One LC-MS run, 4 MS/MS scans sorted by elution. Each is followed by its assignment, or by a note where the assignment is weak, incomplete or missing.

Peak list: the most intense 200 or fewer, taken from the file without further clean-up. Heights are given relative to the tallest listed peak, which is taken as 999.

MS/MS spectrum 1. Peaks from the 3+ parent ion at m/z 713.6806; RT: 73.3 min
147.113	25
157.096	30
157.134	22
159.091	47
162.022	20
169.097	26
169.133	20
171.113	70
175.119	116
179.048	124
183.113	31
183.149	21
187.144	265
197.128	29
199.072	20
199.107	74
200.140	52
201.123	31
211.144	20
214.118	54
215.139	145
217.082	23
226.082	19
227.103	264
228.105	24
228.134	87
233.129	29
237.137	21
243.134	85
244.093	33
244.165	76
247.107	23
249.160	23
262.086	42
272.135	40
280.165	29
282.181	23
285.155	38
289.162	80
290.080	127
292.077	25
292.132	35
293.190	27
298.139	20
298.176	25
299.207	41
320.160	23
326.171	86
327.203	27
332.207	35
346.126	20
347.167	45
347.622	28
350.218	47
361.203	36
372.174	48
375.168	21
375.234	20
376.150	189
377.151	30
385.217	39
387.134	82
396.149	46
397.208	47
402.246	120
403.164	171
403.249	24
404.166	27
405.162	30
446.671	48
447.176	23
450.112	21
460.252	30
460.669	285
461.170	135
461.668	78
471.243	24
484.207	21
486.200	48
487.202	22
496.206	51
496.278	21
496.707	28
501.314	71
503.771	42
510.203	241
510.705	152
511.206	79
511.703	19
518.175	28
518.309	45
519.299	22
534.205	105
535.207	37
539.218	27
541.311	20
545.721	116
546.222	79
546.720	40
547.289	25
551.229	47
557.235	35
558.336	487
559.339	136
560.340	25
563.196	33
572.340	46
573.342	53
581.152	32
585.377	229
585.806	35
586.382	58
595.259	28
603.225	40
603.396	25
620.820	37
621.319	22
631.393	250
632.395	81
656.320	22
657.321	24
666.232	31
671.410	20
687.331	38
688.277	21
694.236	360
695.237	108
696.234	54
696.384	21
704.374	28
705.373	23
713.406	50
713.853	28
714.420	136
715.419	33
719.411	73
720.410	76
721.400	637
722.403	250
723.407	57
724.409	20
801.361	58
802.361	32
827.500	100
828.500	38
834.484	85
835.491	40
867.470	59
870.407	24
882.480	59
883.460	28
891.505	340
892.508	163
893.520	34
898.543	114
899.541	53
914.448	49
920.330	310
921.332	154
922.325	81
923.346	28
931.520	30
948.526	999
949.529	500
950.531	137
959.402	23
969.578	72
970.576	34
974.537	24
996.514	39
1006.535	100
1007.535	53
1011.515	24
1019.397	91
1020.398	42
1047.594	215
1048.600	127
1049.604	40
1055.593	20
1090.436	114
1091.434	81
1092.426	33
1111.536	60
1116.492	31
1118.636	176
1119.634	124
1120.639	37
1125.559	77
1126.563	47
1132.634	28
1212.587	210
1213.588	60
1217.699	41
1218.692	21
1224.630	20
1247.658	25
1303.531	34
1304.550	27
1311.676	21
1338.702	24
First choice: C[Carbamidomethyl]EIMC[Carbamidomethyl]PEVAVGGIYGVLNR as its M+2 isotope [0.99]
Marked peaks:
y9	948.526
y6	721.400
y9 isotope	949.529
y5	558.336
b5	694.236
y8	891.505
b7	920.330
internal PE	227.103
y6 isotope	722.403
y10	1047.594
y11	1118.636
b3	403.164
y8 isotope	892.508
b7 isotope	921.332
internal EI-CO	215.139
y9 2nd isotope	950.531
y5 isotope	559.339
b2	290.080
y10 isotope	1048.600
y11 isotope	1119.634
y3	402.246
y1	175.119
b9	1090.436
b5 isotope	695.237
b4	534.205
b8	1019.397
internal LN	228.134
internal PEV	326.171
y7	834.484
internal EI	243.134
internal C[Carbamidomethyl]PE	387.134
b9 isotope	1091.434
y2	289.162
internal PE-CO	199.107
y4	501.314
internal VA	171.113
y6 2nd isotope	723.407
internal VGG	214.118
b5 2nd isotope	696.234
internal LN-CO	200.140
internal C[Carbamidomethyl]PEV	486.200
internal PEVA	397.208
b8 isotope	1020.398
a2	262.086
y12	1217.699
y2-NH3	272.135
y10 2nd isotope	1049.604
y7 isotope	835.491
y3-NH3	385.217
internal AVGG	285.155
b4 isotope	535.207
y11 2nd isotope	1120.639
y6++	361.203
internal IMC[Carbamidomethyl]	405.162
internal VG	157.096
y6-NH3	704.374
internal MC[Carbamidomethyl]PE	518.175
b3 isotope	404.166
internal VLN	327.203
internal MC[Carbamidomethyl]	292.077
y5 2nd isotope	560.340
y3 isotope	403.249
internal PE isotope	228.105
internal YGV	320.160
y6-NH3 isotope	705.373
internal C[Carbamidomethyl]PEV isotope	487.202
internal PEVAV	496.278
y12 isotope	1218.692
a3	375.168
y5-NH3	541.311
y6 3rd isotope	724.409

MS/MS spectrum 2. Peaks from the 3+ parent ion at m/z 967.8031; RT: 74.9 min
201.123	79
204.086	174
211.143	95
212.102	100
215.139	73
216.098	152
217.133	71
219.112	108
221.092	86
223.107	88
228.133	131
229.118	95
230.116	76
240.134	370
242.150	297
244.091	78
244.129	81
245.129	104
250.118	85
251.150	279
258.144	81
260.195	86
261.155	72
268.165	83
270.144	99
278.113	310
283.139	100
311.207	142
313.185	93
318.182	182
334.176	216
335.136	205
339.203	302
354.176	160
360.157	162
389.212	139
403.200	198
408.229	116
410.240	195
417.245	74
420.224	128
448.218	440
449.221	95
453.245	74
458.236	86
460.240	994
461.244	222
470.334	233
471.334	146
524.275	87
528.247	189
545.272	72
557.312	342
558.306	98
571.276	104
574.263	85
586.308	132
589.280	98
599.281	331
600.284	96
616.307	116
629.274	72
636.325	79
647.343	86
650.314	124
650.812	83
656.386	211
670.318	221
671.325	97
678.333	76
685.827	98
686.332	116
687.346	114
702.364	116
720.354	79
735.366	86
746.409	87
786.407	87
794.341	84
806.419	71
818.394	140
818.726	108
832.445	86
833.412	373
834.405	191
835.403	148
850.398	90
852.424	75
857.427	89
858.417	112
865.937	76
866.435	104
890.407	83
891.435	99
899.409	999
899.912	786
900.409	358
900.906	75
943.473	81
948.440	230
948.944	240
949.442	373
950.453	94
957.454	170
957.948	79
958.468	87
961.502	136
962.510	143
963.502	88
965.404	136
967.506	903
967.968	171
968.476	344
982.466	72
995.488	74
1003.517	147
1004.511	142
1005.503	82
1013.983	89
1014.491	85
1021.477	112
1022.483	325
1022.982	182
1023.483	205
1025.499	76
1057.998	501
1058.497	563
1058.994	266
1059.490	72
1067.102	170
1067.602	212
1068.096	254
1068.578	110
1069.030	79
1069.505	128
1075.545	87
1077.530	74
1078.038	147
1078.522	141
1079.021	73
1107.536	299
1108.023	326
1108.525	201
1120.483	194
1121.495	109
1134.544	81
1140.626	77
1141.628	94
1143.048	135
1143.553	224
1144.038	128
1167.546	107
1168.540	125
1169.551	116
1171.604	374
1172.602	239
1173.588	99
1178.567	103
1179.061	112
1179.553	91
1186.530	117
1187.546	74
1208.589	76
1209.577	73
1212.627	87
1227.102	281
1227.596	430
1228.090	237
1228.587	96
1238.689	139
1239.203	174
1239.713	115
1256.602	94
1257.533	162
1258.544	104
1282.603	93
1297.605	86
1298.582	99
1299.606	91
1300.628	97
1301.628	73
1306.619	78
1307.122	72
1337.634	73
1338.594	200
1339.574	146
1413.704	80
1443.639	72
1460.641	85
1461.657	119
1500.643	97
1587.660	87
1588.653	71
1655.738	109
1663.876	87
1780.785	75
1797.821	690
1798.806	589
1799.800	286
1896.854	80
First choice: IGYNPAAVAFVPISGWHGDNM[Oxidation]VEPSEK [0.40]
Marked peaks:
y4	460.240
b4	448.218
y8	949.442
internal PAA	240.134
internal PAAVAF	557.312
b6-NH3	599.281
y20++	1108.023
internal PAAV	339.203
b21++	1107.536
internal AAV	242.150
y21++	1143.553
y4 isotope	461.244
b7-NH3	670.318
b3	334.176
internal GYN	335.136
y20++ isotope	1108.525
internal PAAVA	410.240
b5-NH3	528.247
internal VAF	318.182
internal NPAA	354.176
a4	420.224
b6	616.307
b7	687.346
y5-H2O	571.276
internal NPA	283.139
y5	589.280
b7-NH3 isotope	671.325
b6-NH3 isotope	600.284
b4 isotope	449.221
y8 isotope	950.453
internal AAVA	313.185
y18-H2O++	1013.983
b8	786.407
y18-H2O++ isotope	1014.491
y2-H2O	258.144
y21-H2O++	1134.544
b20-NH3++	1025.499
internal PISGWH	678.333
y16-H2O	1780.785
b5	545.272

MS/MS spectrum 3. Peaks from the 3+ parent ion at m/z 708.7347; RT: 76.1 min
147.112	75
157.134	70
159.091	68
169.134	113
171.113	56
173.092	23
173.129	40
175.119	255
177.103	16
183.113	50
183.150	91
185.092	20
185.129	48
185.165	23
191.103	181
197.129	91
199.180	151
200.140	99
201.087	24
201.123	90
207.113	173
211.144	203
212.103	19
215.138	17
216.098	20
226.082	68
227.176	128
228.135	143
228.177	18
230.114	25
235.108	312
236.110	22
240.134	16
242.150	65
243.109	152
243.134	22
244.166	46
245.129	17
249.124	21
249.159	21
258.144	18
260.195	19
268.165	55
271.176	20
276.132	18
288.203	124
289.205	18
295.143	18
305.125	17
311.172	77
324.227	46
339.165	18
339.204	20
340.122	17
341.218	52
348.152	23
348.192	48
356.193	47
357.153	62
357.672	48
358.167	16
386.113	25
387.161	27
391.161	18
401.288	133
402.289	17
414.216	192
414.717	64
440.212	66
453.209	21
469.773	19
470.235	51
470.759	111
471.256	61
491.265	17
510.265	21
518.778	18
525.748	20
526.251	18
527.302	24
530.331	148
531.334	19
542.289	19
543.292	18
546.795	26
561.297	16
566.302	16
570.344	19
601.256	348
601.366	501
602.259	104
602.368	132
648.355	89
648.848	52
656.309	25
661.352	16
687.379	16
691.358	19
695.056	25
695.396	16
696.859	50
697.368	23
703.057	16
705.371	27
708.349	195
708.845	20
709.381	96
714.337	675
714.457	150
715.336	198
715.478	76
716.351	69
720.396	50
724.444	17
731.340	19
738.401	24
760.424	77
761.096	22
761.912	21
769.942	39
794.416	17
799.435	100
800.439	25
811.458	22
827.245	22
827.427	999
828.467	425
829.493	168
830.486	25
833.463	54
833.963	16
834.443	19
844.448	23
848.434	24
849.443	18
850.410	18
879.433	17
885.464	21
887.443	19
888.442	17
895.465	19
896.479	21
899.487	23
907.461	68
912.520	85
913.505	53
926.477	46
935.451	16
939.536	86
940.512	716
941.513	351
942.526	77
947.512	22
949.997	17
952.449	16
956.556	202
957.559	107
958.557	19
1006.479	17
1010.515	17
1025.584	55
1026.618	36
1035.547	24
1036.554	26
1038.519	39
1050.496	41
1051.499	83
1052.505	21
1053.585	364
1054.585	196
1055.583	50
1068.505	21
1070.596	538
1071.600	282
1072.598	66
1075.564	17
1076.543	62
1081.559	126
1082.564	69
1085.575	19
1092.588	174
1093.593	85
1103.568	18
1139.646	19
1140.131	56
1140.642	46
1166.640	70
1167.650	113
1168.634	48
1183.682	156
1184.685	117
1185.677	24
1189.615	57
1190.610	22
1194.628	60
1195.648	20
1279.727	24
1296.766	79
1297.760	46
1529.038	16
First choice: RDDVDIILINQNIAEIIR as its M+1 isotope [0.99]
Marked peaks:
b7	827.427
b8	940.512
b6	714.337
y9	1070.596
y5	601.366
b9	1053.585
b8 isotope	941.513
b5	601.256
b4-NH3++	235.108
y9 isotope	1071.600
y1	175.119
y8	956.556
b6 isotope	715.336
b9 isotope	1054.585
b7++	414.216
y10	1183.682
internal NQ	243.109
internal II-CO	199.180
y6	714.457
y4	530.331
internal IN	228.135
y3	401.288
y5 isotope	602.368
internal II	227.176
y2	288.203
y10 isotope	1184.685
b10	1167.650
b8++	470.759
y8 isotope	957.559
b5 isotope	602.259
a7	799.435
internal IN-CO	200.140
b11++	648.355
y8-NH3	939.536
a8	912.520
y11	1296.766
internal IA-CO	157.134
y10-NH3	1166.640
y9 2nd isotope	1072.598
b7++ isotope	414.717
internal NQN	357.153
internal LIN	341.218
internal INQN	470.235
b12-NH3++	696.859
b9 2nd isotope	1055.583
internal IA	185.129
b6++	357.672
internal INQ	356.193
a10 isotope	1140.642
y11 isotope	1297.760
b12++	705.371
b3	387.161
a7 isotope	800.439
y11-NH3	1279.727
b9++	527.302
internal AE	201.087
internal AE-CO	173.092
internal EI	243.134
y7-NH3	811.458
b13++	761.912
y2-NH3	271.176
y8-H2O++	469.773
a10	1139.646
y8 2nd isotope	958.557
y4 isotope	531.334
y2 isotope	289.205
internal II isotope	228.177
y3 isotope	402.289
internal EI-CO	215.138

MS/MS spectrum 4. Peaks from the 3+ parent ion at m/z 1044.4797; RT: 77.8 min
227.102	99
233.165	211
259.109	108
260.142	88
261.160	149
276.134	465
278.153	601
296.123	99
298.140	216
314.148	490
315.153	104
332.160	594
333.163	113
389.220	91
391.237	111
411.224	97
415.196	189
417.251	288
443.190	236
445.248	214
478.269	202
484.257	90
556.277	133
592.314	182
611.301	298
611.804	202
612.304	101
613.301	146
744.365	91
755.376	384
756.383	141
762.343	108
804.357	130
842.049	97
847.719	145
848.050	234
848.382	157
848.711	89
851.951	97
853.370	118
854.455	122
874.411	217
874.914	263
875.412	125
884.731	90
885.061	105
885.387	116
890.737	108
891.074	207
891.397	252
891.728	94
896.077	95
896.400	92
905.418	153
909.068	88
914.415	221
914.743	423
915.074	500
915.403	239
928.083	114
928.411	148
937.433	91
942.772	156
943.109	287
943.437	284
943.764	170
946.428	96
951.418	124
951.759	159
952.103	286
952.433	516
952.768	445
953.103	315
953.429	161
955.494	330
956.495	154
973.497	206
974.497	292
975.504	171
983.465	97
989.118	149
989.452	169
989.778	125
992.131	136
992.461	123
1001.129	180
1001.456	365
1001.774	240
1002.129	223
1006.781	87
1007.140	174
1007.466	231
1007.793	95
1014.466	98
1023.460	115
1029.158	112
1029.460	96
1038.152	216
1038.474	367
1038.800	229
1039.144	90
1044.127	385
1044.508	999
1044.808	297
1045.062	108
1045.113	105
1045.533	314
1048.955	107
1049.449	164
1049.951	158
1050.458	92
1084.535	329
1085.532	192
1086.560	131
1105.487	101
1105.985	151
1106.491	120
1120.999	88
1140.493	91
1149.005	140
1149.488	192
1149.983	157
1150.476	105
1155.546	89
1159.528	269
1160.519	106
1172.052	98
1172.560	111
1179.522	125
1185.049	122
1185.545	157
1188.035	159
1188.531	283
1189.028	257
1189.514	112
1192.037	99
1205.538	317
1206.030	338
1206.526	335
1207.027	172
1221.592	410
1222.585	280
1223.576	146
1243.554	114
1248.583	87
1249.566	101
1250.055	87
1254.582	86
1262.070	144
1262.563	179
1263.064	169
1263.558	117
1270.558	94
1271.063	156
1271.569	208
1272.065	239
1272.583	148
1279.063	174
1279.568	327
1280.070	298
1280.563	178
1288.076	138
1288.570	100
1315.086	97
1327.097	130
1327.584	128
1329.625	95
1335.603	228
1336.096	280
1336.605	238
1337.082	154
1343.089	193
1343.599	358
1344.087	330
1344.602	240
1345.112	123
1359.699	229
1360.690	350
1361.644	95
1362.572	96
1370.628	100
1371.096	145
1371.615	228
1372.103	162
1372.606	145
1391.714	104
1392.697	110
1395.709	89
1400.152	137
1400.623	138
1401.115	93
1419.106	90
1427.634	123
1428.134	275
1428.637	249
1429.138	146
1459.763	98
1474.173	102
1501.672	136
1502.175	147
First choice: CPEALFQPSFLGMESCGIHETVYNSIMK [0.90]
Marked peaks:
y2	278.153
internal PSF	332.160
internal PSF-H2O	314.148
y10	1221.592
y6	755.376
precursor-H2O+++	1038.474
y8	955.494
y9	1084.535
y10++	611.301
b26++ isotope	1428.134
b26++ 2nd isotope	1428.637
b23++ 3rd isotope	1272.065
precursor-H2O+++ isotope	1038.800
internal PEA	298.140
internal PSFL	445.248
b23++ 2nd isotope	1271.569
y10++ isotope	611.804
y4	478.269
y9 isotope	1085.532
y5	592.314
b23-NH3++ isotope	1262.563
b23-NH3++ 2nd isotope	1263.064
b23++ isotope	1271.063
y8 isotope	956.495
b26++ 3rd isotope	1429.138
b25++	1371.096
b23-NH3++	1262.070
y6 isotope	756.383
b26++	1427.634
b23-NH3++ 3rd isotope	1263.558
internal PSF isotope	333.163
y3	391.237
y21++ isotope	1172.560
internal PSF-H2O isotope	315.153
y12	1391.714
y10++ 2nd isotope	612.304
y21++	1172.052
internal PEAL	411.224
b23++	1270.558
internal LFQ	389.220
precursor-H2O+++ 2nd isotope	1039.144
y2-H2O	260.142

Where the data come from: Source species: Psylliodes chrysocephalus. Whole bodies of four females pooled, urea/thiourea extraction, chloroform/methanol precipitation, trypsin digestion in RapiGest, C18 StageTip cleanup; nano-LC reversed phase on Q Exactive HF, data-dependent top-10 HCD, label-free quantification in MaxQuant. Conditions of this sample: material: whole body, adult females (pool of 4). The enzyme used for digestion was trypsin. Fragmentation: HCD.